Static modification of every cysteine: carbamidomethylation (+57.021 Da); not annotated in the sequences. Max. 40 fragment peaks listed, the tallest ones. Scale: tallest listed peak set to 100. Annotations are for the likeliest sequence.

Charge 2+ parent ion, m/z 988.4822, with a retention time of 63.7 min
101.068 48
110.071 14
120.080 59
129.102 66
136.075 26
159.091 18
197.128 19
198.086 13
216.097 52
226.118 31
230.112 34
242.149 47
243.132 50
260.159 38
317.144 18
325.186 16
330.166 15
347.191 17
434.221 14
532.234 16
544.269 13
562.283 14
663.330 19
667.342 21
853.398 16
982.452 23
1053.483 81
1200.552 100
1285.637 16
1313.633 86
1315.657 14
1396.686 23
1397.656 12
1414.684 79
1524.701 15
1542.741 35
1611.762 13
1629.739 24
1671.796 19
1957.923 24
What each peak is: 1200.552 -> b10, 1313.633 -> b11, 1053.483 -> b9, 1414.684 -> b12, 120.080 -> immonium F, 216.097 -> internal QS, 243.132 -> y2-NH3, 242.149 -> y2-H2O, 260.159 -> y2, 1542.741 -> b13, 230.112 -> internal TQ, 136.075 -> immonium Y, 1396.686 -> b12-H2O, 982.452 -> b8, 667.342 -> b5, 663.330 -> y6, 317.144 -> internal TQS, 347.191 -> y3, 1285.637 -> a11, 853.398 -> b7, 330.166 -> y3-NH3, 562.283 -> y5, 434.221 -> y4, 198.086 -> internal QS-H2O, 544.269 -> y5-H2O, 1611.762 -> b14-H2O, 1397.656 -> b12-NH3
Candidates:
- KLDYFGEEAFLTQSSQL [99%]
Calculated monoisotopic mass: 1974.9575 Da; Share of listed intensity explained: 74%; Cleavages seen: 10 of 16; Protein match: Asparagine--tRNA ligase, cytoplasmic (Nars1, Q8BP47); Protein's organism: Mus musculus; Neutral mass: 1974.950 Da; Order taken from the database: K1-F5, G6-E7, Q16-L17

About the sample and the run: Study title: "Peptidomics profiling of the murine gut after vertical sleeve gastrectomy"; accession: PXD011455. Organism: Mus musculus. The experiment did not involve protease digestion of the sample. The instrument used was Q Exactive.